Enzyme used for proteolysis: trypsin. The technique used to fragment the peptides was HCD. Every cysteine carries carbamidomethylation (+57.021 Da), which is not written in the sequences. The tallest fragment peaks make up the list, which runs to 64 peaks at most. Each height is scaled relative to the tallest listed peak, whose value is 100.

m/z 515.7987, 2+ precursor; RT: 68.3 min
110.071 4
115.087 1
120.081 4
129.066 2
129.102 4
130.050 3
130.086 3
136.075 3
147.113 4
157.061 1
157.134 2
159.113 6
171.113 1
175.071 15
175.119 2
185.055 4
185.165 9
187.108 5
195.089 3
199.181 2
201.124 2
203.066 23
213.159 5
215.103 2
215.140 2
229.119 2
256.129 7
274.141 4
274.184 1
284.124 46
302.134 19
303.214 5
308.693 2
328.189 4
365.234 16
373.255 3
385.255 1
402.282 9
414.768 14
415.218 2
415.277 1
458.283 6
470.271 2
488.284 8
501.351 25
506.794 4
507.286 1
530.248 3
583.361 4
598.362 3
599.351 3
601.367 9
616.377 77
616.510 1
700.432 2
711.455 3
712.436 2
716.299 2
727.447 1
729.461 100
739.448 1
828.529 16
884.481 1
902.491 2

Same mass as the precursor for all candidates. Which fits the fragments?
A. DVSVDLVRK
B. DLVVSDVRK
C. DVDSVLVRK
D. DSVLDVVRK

D, sequence DSVLDVVRK.

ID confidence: almost certain
Annotation:
729.461 y(6)
616.377 y(5)
284.124 b(3)-18
501.351 y(4)
203.066 b(2)
302.134 b(3)
828.529 y(7)
365.234 y(6)(2+)
175.071 a(2)
414.768 y(7)(2+)
402.282 y(3)
185.165 int. VL-28
458.283 y(8)(2+)
159.113 int. SV-28
187.108 int. SV
213.159 int. VL
303.214 y(2)
147.113 y(1)
506.794 precursor-18(2+)
274.141 a(3)
185.055 b(2)-18
328.189 int. VLD
129.102 y(1)-18
599.351 y(5)-17
130.086 y(1)-17
711.455 y(6)-18
530.248 b(5)
598.362 y(5)-18
215.103 int. DV
712.436 y(6)-17
470.271 int. DVVR
415.218 b(4)
229.119 int. LD
308.693 y(5)(2+)
201.124 int. LD-28
884.481 b(8)
507.286 precursor-17(2+)
385.255 y(3)-17